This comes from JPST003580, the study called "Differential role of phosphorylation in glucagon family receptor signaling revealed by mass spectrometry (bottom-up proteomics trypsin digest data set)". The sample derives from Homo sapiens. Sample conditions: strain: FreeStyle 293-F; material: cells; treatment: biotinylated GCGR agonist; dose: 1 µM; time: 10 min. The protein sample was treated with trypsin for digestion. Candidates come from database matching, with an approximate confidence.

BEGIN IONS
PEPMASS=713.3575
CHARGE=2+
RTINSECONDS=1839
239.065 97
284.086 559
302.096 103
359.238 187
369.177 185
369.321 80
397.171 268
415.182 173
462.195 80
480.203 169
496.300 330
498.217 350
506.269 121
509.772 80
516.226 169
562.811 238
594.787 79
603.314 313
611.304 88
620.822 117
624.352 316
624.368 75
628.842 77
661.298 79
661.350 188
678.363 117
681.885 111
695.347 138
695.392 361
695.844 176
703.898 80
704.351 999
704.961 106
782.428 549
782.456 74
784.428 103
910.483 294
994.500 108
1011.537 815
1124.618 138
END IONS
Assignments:
- y3, 359.238
- y4, 496.300
- y5, 624.352
- y6, 695.392
- y7, 782.428
- y8, 910.483
- y9, 1011.537
- y9++, 506.269
- y10, 1124.618
- y10++, 562.811
- b2, 302.096
- b3, 415.182
- b4, 516.226
- y6-NH3, 678.363
- y9-NH3, 994.500
- b2-H2O, 284.086
- b3-H2O, 397.171
- b4-H2O, 498.217
- p-H2O++, 704.351
First choice: [+57.0215]-EDITQSAQHALR, probability 0.40; or ED[+57.0215]ITQSAQHALR, probability 0.20; or E[+57.0215]DITQSAQHALR, probability 0.15
These differ only in where the modification sits.
Measured neutral mass: 1424.700 Da